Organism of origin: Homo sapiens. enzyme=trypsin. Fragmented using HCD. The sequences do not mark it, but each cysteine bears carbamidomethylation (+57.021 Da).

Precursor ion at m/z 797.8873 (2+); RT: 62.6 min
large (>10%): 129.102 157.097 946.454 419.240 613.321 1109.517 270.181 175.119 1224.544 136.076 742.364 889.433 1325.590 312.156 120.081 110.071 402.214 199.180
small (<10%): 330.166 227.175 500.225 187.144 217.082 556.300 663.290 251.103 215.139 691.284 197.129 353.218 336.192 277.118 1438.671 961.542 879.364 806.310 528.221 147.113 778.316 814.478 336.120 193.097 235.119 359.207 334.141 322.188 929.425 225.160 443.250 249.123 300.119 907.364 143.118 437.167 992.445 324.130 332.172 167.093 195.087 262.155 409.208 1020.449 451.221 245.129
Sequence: [Carbamyl]-ILTDYGFEGHPFR 99%
Elemental formula: C74H103N19O21; Precursor mass error: +1.5 ppm; Bonds covered: 12 of 12; From protein: NADH dehydrogenase [ubiquinone] iron-sulfur protein 3, mitochondrial (NDUFS3, O75489); Organism: Homo sapiens; Precursor neutral mass: 1593.760 Da; Stretches of unproven order: none
Assignments: [(110.071, "imm H"), (120.081, "imm F"), (129.102, "a(1)"), (136.076, "imm Y"), (157.097, "b(1)"), (167.093, "GH-CO internal"), (175.119, "y(1)"), (187.144, "LT-CO internal"), (195.087, "GH internal"), (197.129, "LT-H2O internal"), (215.139, "LT internal"), (217.082, "TD internal"), (235.119, "HP internal"), (245.129, "PF internal"), (249.123, "FE-CO internal"), (270.181, "b(2)"), (277.118, "FE internal"), (312.156, "LTD-H2O internal"), (322.188, "y(2)"), (324.130, "EGH internal"), (330.166, "LTD internal"), (334.141, "GFE internal"), (336.120, "DYG internal"), (353.218, "b(3)-H2O"), (402.214, "y(3)-NH3"), (419.240, "y(3)"), (437.167, "TDYG internal"), (556.300, "y(4)"), (613.321, "y(5)"), (742.364, "y(6)"), (889.433, "y(7)"), (929.425, "y(8)-NH3"), (946.454, "y(8)"), (1109.517, "y(9)"), (1224.544, "y(10)"), (1325.590, "y(11)"), (1438.671, "y(12)")]